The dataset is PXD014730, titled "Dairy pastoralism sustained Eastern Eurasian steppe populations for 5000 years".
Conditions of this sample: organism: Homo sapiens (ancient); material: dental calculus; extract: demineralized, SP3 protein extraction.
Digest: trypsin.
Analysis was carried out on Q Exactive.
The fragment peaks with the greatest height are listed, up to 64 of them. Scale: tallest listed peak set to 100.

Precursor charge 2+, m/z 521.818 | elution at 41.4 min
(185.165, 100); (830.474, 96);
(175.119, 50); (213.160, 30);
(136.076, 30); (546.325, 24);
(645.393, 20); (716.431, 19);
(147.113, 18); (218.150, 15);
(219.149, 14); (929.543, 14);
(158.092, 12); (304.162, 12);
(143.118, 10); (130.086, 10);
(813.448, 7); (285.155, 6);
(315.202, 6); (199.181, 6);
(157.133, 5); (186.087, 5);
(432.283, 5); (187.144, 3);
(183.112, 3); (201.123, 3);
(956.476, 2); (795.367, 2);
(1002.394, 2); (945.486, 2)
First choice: IVNAVNTLAK
Certainty: confident
Chemical formula: C46H83N13O14
Intensity explained: 72%
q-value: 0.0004
Measured neutral mass: 1041.621 Da
Order not shown by the fragments: T7-L8
What each peak is: {"y1-17": 130.086, "y1": 147.113, "internal NA-28": 158.092, "a2": 185.165, "internal NA": 186.087, "y2-17": 201.123, "b2": 213.160, "y2": 218.150, "internal VNA": 285.155, "y4": 432.283, "y5": 546.325, "y6": 645.393, "y7": 716.431, "y8-17": 813.448, "y8": 830.474, "y9": 929.543}